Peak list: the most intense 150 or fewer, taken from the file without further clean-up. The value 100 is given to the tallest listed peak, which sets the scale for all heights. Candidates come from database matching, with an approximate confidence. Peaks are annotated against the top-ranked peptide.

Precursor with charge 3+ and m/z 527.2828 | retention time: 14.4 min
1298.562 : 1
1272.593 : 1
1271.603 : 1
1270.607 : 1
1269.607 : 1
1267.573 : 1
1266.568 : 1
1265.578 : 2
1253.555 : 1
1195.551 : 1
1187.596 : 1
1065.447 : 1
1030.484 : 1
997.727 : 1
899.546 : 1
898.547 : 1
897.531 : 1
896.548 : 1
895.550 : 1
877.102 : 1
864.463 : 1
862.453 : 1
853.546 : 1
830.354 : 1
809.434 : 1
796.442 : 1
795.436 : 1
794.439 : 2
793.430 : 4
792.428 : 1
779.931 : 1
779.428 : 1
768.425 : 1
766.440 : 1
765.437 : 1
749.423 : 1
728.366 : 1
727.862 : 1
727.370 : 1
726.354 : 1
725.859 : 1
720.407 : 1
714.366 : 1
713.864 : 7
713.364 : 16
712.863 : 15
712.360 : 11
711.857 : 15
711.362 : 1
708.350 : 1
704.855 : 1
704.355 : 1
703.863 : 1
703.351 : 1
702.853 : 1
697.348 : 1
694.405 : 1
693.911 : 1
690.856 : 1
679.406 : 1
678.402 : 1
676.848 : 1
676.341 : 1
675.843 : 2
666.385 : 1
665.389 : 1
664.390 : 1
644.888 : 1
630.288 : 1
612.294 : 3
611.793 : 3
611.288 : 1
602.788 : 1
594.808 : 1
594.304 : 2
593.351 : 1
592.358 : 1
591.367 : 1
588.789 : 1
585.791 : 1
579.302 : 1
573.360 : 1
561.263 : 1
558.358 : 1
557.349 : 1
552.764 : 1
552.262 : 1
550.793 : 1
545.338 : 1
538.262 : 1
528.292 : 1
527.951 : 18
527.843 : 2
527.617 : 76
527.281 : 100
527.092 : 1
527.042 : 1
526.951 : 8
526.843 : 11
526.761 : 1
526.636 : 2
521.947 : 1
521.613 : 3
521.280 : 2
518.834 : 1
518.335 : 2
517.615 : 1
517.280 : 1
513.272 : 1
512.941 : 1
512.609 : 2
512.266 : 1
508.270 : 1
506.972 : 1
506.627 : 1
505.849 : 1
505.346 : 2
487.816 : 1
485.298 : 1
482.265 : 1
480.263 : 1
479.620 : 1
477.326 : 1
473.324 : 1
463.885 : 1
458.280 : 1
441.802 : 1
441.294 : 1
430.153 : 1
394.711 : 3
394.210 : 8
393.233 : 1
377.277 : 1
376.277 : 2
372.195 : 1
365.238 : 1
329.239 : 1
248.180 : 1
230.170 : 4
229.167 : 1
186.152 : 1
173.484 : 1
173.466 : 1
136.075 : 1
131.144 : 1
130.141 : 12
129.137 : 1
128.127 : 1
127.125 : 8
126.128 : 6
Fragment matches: 376.277 y1; 477.326 y2; 591.367 y3; 678.402 y4; 765.437 y5; 550.793 y8++; 1187.596 y9; 594.304 y9++; 393.233 b1; 480.263 b2; 593.351 b3; 664.390 b4; 573.360 y3-H2O; 585.791 y9-NH3++; 365.238 a1; 521.280 prec-H2O+++; 521.613 prec-NH3+++; 527.281 prec+++; 136.075 imm Y; 230.170 intact tag; 126.128 tag reporter; 127.125 tag reporter; 128.127 tag reporter; 129.137 tag reporter; 130.141 tag reporter; 131.144 tag reporter; 377.277 y1 isotope; 521.947 prec-NH3+++ isotope; 527.617 prec+++ isotope; 527.951 prec+++ 2nd isotope; 594.808 y9++ isotope; 665.389 b4 isotope; 766.440 y5 isotope
First choice: (tmt)-YSLAESSNTK(tmt) with a sodium ion in place of a proton (+21.982 Da) (unlocalised)
Est. probability: 0.40
Also possible: something unlisted (prob. 0.60)

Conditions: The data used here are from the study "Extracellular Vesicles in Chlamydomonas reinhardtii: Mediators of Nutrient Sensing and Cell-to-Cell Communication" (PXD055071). The sample comes from Chlamydomonas reinhardtii. Sample conditions: material: extracellular vesicles from culture medium. The peptides come from proteins digested with trypsin. Precursors were fragmented using HCD; instrument: Orbitrap Fusion.